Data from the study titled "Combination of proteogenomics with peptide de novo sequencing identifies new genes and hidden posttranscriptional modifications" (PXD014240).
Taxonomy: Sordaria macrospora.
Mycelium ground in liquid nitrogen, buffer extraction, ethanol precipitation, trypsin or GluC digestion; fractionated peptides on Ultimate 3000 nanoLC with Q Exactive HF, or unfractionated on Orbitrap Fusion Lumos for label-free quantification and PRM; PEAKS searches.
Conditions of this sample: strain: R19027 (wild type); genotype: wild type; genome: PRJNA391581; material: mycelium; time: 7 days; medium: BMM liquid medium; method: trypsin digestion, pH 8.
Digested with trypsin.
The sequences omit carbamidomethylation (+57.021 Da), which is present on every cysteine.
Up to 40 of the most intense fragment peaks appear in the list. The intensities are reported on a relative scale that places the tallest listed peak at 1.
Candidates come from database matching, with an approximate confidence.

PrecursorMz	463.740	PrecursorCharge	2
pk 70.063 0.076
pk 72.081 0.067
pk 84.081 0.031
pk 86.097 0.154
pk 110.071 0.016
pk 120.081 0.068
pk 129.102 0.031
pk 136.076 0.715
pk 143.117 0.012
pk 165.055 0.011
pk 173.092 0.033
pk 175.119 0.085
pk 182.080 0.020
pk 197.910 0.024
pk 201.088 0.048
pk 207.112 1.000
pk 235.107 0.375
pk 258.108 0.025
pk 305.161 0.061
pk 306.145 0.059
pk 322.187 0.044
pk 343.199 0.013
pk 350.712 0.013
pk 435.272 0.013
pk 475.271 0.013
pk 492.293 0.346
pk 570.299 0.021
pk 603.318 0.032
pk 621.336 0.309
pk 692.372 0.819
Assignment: AYAEGLFR
Certainty: 99%
Alternatives: none close
Modifications: none
Explained intensity: 92%
Bond coverage: 6 of 7
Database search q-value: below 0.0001
Source protein: MON2 protein (SMACR_03354, A0A8S8ZKV0)
Position in protein: 1520-1527
Taxon: Sordaria macrospora
Observed mass: 925.465 Da
Residues the ladder does not order: A1-Y2
Peak annotations:
- 207.112: a2
- 692.372: y6
- 136.076: imm Y
- 235.107: b2
- 492.293: y4
- 621.336: y5
- 86.097: imm L/I
- 175.119: y1
- 120.081: imm F
- 305.161: y2-17
- 306.145: b3
- 201.088: int. AE
- 322.187: y2
- 173.092: int. AE-28
- 603.318: y5-18
- 258.108: int. AEG
- 435.272: y3